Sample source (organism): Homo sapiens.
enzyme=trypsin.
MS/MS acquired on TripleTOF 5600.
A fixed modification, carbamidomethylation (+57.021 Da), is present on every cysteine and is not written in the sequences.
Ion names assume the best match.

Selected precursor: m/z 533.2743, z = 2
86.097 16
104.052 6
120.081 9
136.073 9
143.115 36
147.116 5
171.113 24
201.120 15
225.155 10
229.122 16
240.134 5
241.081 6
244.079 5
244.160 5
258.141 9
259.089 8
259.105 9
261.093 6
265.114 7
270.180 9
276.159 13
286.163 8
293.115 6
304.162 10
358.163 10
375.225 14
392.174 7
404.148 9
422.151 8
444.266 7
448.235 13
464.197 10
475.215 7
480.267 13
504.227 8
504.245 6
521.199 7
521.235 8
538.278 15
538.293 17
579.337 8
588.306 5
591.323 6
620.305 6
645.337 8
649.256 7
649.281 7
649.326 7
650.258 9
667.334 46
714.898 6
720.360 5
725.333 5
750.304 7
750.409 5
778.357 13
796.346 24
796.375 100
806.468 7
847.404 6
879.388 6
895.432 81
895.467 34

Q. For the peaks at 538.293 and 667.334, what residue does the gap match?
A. Spacing 129.041 -> glutamate (E), residue mass 129.043.

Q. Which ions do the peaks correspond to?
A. 86.097 -> immonium L/I, 136.073 -> immonium Y, 143.115 -> a2, 171.113 -> b2, 258.141 -> y2-H2O, 270.180 -> b3, 276.159 -> y2, 293.115 -> int EY, 358.163 -> int VEE, 375.225 -> y3, 538.293 -> y4, 649.326 -> y5-H2O, 667.334 -> y5, 778.357 -> y6-H2O, 796.375 -> y6, 895.432 -> y7

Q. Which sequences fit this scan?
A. GLVEEYVEK, probability 99%

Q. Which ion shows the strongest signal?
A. The ion y6 gives the peak at m/z 796.375; it corresponds to the last 6 residues (EEYVEK), charge 1+.